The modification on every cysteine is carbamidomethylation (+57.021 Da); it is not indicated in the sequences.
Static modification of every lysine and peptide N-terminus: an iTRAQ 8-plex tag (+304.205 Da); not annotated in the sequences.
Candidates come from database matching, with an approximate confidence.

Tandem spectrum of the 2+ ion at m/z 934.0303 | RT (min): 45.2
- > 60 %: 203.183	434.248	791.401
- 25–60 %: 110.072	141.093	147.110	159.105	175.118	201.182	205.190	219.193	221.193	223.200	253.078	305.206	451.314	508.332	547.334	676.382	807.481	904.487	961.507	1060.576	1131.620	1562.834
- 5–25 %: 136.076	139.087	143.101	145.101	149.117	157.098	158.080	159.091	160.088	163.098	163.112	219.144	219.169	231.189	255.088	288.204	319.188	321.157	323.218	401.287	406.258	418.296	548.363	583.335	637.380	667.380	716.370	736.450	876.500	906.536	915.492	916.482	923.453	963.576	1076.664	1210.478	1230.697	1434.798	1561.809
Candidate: ELEDLGVAVEGK (0.99)
Calculated monoisotopic mass: 1866.0560 Da
Share of listed intensity explained: 36%
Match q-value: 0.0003
Taxon: Penaeus vannamei
Order taken from the database: none
Fragment matches: 451.314 -> y1 +K; 508.332 -> y2 +G; 637.380 -> y3 +E; 736.450 -> y4 +V; 807.481 -> y5 +A; 906.536 -> y6 +V; 963.576 -> y7 +G; 1076.664 -> y8 +L; 434.248 -> b1 +E; 547.334 -> b2 +L; 676.382 -> b3 +E; 791.401 -> b4 +D; 904.487 -> b5 +L; 961.507 -> b6 +G; 1060.576 -> b7 +V; 1131.620 -> b8 +A; 1230.697 -> b9 +V; 406.258 -> a1

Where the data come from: Source organism: Penaeus vannamei. Conditions of this sample: material: hepatopancreas; treatment: white spot syndrome virus infection; time: 12 h post infection. Enzyme: trypsin. The instrument in this experiment was Q Exactive HF.